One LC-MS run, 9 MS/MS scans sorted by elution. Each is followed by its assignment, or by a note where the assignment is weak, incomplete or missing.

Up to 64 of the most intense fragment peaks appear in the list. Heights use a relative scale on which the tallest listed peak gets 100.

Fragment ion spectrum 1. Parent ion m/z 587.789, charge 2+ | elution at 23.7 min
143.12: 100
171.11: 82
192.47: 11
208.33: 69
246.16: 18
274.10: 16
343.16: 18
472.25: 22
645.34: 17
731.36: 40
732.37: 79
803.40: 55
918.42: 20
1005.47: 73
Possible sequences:
#1 AVSDASATPEAR: 0.90
Calculated mass: 1173.5626 Da; Protein's organism: Amycolatopsis mediterranei
Interpreted peaks:
| m/z | ion |
|---|---|
| 143.12 | a2 |
| 171.11 | b2 |
| 246.16 | y2 |
| 274.10 | internal SDA |
| 472.25 | y4 |
| 731.36 | y7 |

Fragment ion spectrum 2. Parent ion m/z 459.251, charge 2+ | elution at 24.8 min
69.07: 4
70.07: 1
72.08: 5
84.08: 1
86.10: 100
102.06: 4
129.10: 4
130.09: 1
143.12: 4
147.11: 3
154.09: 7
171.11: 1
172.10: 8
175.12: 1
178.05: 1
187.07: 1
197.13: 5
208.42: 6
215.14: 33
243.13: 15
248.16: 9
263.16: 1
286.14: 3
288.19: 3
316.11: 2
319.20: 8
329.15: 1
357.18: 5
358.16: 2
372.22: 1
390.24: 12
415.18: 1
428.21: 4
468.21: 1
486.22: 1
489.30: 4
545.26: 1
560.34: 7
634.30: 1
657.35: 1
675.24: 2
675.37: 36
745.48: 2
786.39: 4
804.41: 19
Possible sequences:
#1 IEDAVAATK: 0.99
Calculated mass: 916.4866 Da; Protein's organism: Amycolatopsis mediterranei
Interpreted peaks:
| m/z | ion |
|---|---|
| 72.08 | V immonium |
| 84.08 | K-NH3 immonium |
| 86.10 | L/I immonium |
| 102.06 | E immonium |
| 129.10 | y1-H2O |
| 130.09 | y1-NH3 |
| 143.12 | internal AV-CO |
| 147.11 | y1 |
| 171.11 | internal AV |
| 187.07 | internal DA |
| 215.14 | a2 |
| 243.13 | b2 |
| 248.16 | y2 |
| 286.14 | internal DAV |
| 316.11 | internal EDA |
| 319.20 | y3 |
| 357.18 | internal DAVA |
| 358.16 | b3 |
| 372.22 | y4-H2O |
| 390.24 | y4 |
| 415.18 | internal EDAV |
| 489.30 | y5 |
| 560.34 | y6 |
| 657.35 | y7-H2O |
| 675.37 | y7 |
| 786.39 | y8-H2O |
| 804.41 | y8 |

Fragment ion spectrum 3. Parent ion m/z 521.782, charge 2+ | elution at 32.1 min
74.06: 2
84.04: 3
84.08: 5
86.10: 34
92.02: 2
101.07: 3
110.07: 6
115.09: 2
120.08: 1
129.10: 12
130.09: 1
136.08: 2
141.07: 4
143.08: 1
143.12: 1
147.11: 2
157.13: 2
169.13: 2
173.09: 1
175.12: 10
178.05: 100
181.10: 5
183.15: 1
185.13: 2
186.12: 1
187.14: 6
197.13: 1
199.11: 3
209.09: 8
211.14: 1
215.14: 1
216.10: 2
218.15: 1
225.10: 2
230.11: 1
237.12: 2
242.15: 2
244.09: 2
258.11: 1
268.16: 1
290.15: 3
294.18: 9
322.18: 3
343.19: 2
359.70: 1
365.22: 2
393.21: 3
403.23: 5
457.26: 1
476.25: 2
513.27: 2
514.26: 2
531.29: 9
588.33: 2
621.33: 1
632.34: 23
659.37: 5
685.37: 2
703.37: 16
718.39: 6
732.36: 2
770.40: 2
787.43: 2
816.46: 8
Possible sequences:
#1 EPLATQLDR: 0.99
Calculated mass: 1041.5455 Da; Protein's organism: Amycolatopsis mediterranei
Interpreted peaks:
| m/z | ion |
|---|---|
| 74.06 | T immonium |
| 84.04 | E-H2O immonium |
| 86.10 | L/I immonium |
| 101.07 | Q immonium |
| 175.12 | y1 |
| 199.11 | a2 |
| 209.09 | b2-H2O |
| 290.15 | y2 |
| 322.18 | b3-H2O |
| 343.19 | y6-H2O++ |
| 393.21 | b4-H2O |
| 403.23 | y3 |
| 457.26 | y8++ |
| 513.27 | p-NH3++ |
| 514.26 | y4-NH3 |
| 531.29 | y4 |
| 632.34 | y5 |
| 685.37 | y6-H2O |
| 703.37 | y6 |
| 816.46 | y7 |

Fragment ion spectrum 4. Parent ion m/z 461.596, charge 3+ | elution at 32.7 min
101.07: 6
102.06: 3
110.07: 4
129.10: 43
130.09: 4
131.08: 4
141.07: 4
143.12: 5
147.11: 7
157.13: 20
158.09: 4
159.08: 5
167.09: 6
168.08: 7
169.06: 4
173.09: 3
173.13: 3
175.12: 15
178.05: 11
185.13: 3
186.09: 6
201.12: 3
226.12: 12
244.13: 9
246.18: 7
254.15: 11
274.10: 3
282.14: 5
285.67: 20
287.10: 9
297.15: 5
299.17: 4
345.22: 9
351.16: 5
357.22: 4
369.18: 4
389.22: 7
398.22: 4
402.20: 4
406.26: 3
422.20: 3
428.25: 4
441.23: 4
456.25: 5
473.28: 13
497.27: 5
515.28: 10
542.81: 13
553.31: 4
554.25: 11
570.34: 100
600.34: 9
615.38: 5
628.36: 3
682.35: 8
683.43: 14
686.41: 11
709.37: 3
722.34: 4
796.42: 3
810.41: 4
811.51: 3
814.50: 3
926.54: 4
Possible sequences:
#1 QGISADKLPQAVR: 0.99
Calculated mass: 1381.7678 Da; Protein's organism: Amycolatopsis mediterranei
Interpreted peaks:
| m/z | ion |
|---|---|
| 101.07 | a1 |
| 131.08 | internal SA-CO |
| 141.07 | internal SA-H2O |
| 158.09 | a2 |
| 159.08 | internal SA |
| 168.08 | b2-H2O |
| 169.06 | b2-NH3 |
| 173.13 | internal IS-CO |
| 175.12 | y1 |
| 186.09 | b2 |
| 201.12 | internal IS |
| 226.12 | internal PQ |
| 244.13 | internal DK |
| 274.10 | internal SAD |
| 282.14 | b3-NH3 |
| 285.67 | y5++ |
| 297.15 | internal PQA |
| 299.17 | b3 |
| 345.22 | y3 |
| 357.22 | internal DKL |
| 369.18 | b4-NH3 |
| 398.22 | b8-H2O++ |
| 402.20 | internal SADK |
| 406.26 | y7++ |
| 428.25 | internal ADKL |
| 456.25 | y4-NH3 |
| 473.28 | y4 |
| 542.81 | y10++ |
| 554.25 | b6-H2O |
| 570.34 | y5 |
| 682.35 | b7-H2O |
| 796.42 | b8-NH3 |
| 811.51 | y7 |
| 926.54 | y8 |

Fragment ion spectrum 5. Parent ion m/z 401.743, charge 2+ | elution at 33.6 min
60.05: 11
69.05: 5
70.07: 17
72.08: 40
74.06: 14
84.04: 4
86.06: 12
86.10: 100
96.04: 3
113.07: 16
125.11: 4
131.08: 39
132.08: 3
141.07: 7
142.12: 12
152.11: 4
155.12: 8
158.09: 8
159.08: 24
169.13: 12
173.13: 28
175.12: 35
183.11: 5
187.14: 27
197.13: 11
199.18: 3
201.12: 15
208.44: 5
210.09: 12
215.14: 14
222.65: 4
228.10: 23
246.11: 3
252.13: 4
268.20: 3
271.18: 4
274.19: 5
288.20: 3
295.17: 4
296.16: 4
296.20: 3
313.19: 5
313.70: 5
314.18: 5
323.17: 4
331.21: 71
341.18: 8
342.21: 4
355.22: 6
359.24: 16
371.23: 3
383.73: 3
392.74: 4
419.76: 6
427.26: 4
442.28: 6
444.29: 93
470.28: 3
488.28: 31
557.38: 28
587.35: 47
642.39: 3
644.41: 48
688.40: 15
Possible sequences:
#1 GTSLLGVR: 0.99
Calculated mass: 801.4709 Da; Protein's organism: Amycolatopsis mediterranei
Interpreted peaks:
| m/z | ion |
|---|---|
| 60.05 | S immonium |
| 72.08 | V immonium |
| 74.06 | T immonium |
| 86.10 | L/I immonium |
| 131.08 | a2 |
| 141.07 | b2-H2O |
| 158.09 | y1-NH3 |
| 159.08 | b2 |
| 173.13 | internal SL-CO |
| 175.12 | y1 |
| 183.11 | internal SL-H2O |
| 201.12 | internal SL |
| 222.65 | y4++ |
| 228.10 | b3-H2O |
| 246.11 | b3 |
| 274.19 | y2 |
| 313.70 | y6-H2O++ |
| 314.18 | y3-NH3 |
| 331.21 | y3 |
| 341.18 | b4-H2O |
| 392.74 | p-H2O++ |
| 427.26 | y4-NH3 |
| 444.29 | y4 |
| 557.38 | y5 |
| 644.41 | y6 |
Likely interfering peptide: LTVEALR, 2+, precursor 401.25. Ions: b2 215.14, y2 288.20, y3 359.24, y4 488.28, y5 587.35, y6 688.40

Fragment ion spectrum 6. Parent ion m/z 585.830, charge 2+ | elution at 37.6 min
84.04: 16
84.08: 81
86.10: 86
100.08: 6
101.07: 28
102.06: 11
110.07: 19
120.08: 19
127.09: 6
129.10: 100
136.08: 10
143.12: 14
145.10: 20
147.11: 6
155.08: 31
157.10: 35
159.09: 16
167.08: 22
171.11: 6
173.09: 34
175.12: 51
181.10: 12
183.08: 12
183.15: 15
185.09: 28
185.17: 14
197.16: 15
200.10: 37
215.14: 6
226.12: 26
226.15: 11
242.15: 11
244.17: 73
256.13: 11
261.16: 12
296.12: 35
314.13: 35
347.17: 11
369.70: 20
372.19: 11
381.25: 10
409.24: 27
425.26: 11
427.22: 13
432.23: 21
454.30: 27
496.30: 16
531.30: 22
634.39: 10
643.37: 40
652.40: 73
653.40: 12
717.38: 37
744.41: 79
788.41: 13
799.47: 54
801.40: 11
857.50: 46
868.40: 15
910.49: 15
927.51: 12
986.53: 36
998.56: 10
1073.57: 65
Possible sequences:
#1 ATAQFPTPIPK: 0.99
Calculated mass: 1169.6445 Da; Protein's organism: Amycolatopsis mediterranei
Interpreted peaks:
| m/z | ion |
|---|---|
| 84.04 | Q-NH3 immonium |
| 84.08 | K-NH3 immonium |
| 86.10 | L/I immonium |
| 101.07 | Q immonium |
| 120.08 | F immonium |
| 129.10 | y1-H2O |
| 145.10 | a2 |
| 147.11 | y1 |
| 155.08 | b2-H2O |
| 173.09 | b2 |
| 226.12 | b3-H2O |
| 226.15 | y2-H2O |
| 244.17 | y2 |
| 347.17 | internal AQF |
| 372.19 | b4 |
| 409.24 | internal PTPI |
| 454.30 | y4 |
| 634.39 | y6-H2O |
| 652.40 | y6 |
| 799.47 | y7 |
| 998.56 | y9 |

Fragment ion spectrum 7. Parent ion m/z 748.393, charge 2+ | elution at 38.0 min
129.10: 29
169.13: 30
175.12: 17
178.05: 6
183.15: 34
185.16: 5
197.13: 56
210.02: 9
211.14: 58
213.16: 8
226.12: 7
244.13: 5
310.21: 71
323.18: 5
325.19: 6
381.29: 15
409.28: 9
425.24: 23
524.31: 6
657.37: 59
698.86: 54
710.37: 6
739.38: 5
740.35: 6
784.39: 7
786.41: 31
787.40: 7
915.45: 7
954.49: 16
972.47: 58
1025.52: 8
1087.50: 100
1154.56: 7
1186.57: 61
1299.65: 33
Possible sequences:
#1 VPLVDGEEPSGLQR: 0.99
Calculated mass: 1494.7678 Da; Protein's organism: Amycolatopsis mediterranei
Interpreted peaks:
| m/z | ion |
|---|---|
| 169.13 | a2 |
| 175.12 | y1 |
| 183.15 | internal PL-CO |
| 185.16 | internal LV-CO |
| 197.13 | b2 |
| 211.14 | internal PL |
| 213.16 | internal LV |
| 310.21 | b3 |
| 381.29 | a4 |
| 409.28 | b4 |
| 425.24 | internal PLVD |
| 524.31 | b5 |
| 657.37 | y6 |
| 698.86 | y13++ |
| 710.37 | b7 |
| 739.38 | p-H2O++ |
| 786.41 | y7 |
| 915.45 | y8 |
| 972.47 | y9 |
| 1087.50 | y10 |
| 1186.57 | y11 |
| 1299.65 | y12 |

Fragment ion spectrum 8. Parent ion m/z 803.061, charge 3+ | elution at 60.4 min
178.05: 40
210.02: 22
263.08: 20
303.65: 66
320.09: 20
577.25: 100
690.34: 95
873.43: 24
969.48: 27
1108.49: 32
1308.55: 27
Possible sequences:
#1 QTVTELSNLLAEGDM(ox)VIDGGNSK: 0.60
#2 another sequence or form: 0.40
Interpreted peaks:
| m/z | ion |
|---|---|
| 320.09 | internal GDM(ox) |
| 577.25 | y6 |
| 690.34 | y7 |
| 873.43 | b8 |
| 969.48 | b9-NH3 |
| 1108.49 | y11 |

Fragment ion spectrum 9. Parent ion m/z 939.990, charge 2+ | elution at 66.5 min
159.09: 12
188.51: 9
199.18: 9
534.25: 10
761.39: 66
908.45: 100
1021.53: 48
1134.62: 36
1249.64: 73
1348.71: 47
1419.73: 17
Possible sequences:
#1 WTATAVDLIFGSNSQLR: 0.90
Calculated mass: 1877.9636 Da; Protein's organism: Amycolatopsis mediterranei
Interpreted peaks:
| m/z | ion |
|---|---|
| 159.09 | W immonium |
| 761.39 | y7 |
| 908.45 | y8 |
| 1021.53 | y9 |
| 1134.62 | y10 |
| 1249.64 | y11 |
| 1348.71 | y12 |

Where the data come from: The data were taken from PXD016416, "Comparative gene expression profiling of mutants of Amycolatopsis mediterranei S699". Source organism: Amycolatopsis mediterranei S699. The sample: material: cells. The peptides result from digestion with trypsin. Acquired on Q Exactive.